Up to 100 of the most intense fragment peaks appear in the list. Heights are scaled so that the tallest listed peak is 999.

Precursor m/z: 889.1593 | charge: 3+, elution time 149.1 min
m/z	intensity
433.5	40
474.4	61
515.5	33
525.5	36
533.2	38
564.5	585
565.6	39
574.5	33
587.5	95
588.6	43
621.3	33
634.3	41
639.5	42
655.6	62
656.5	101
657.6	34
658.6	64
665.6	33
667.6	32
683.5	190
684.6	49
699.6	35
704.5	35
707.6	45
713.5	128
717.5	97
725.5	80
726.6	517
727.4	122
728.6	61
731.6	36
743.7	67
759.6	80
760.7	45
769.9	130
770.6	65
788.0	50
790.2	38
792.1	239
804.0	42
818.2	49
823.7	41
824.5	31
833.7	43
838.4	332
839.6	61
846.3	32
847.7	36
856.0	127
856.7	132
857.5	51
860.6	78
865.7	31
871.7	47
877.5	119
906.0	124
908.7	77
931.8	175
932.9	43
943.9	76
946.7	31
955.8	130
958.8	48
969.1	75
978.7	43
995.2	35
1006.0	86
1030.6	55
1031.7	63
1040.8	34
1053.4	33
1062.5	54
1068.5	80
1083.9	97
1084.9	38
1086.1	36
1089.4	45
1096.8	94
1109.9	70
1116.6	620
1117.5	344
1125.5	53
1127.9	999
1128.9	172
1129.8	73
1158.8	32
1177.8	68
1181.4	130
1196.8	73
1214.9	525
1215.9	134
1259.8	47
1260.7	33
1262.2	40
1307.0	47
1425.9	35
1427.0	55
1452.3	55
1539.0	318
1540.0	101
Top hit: [Carbamidomethyl]-GIDSLLSIVQMPGGIPVATTAIGAAGAK (0.75)
Measured neutral mass: 2664.456 Da
Assignments:
474.4	y6
525.5	b5-H2O
564.5	y13(2+)
587.5	y7
588.6	y7 iso1
621.3	y14(2+)
656.5	b6
657.6	b6 iso1
658.6	y8
713.5	b14(2+)
725.5	b7-H2O
726.6	y17(2+)
743.7	b7
759.6	y9
760.7	y9 iso1
769.9	b15(2+)
792.1	y18(2+)
856.0	y19(2+)
856.7	b8
857.5	b8 iso1
860.6	y10
906.0	y20(2+)
931.8	y11
932.9	y11 iso1
955.8	b9
1006.0	y22(2+)
1062.5	y23(2+)
1083.9	b10
1084.9	b10 iso1
1096.8	b22(2+)
1116.6	b23-H2O(2+)
1127.9	y13
1128.9	y13 iso1
1214.9	b11
1215.9	b11 iso1
1425.9	b14
1539.0	b15
1540.0	b15 iso1

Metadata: Sample species: Staphylococcus aureus subsp. aureus str. Newman. Recorded for this sample: strain: Newman; material: cells; medium: chemically defined medium without methionine; treatment: methionine addition after methionine deprivation; dose: 10 mM methionine; time: 60 min after methionine addition; method: Orbitrap Elite, label-free. Digestion was done with trypsin. The experiment used CID for fragmentation. Fragments were measured at unit resolution, so match them within 0.5 m/z.